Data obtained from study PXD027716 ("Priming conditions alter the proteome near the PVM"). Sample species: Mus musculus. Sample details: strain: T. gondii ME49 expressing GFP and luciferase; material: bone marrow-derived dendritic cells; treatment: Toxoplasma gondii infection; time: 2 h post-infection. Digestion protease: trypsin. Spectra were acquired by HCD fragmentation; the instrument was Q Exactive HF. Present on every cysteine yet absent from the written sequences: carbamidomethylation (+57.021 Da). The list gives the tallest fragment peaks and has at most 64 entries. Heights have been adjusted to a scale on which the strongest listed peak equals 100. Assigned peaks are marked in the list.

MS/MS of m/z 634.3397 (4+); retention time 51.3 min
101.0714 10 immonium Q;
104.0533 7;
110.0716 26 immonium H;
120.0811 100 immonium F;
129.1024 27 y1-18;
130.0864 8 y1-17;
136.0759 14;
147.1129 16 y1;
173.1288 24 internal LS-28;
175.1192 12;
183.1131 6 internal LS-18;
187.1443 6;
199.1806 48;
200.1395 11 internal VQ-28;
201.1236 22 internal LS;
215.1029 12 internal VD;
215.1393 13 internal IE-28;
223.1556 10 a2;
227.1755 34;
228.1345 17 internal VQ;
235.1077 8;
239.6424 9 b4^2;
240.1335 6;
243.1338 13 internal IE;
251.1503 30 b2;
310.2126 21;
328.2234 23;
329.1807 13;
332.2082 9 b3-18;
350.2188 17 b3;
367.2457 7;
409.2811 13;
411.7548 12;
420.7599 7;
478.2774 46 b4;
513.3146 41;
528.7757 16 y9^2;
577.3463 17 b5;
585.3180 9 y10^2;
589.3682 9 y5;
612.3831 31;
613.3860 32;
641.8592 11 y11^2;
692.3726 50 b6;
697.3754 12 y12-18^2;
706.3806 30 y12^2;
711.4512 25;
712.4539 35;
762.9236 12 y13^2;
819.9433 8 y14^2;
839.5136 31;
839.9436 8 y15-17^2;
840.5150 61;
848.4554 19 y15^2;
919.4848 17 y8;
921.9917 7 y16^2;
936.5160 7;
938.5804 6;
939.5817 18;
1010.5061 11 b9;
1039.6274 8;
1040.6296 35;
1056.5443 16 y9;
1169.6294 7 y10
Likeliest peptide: HLVQVDFGNIEIIHSQDLSNKK
Reliability: high
Could also be: none
PTMs: none
Theoretical neutral mass: 2533.3289 Da
Mass error: +0.3 ppm
Cleavages seen: 15 of 21
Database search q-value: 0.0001
Stretches of unproven order: H1-L2, S15-D17, L18-K21
Likely interfering peptide: LITVQVVPVAAR, charge 2, m/z 633.40; its peaks: y1 175.1192, b2 227.1755, b3 328.2234, y5 513.3146, y6 612.3831, y7 711.4512, y8 839.5136, y9 938.5804, y10 1039.6274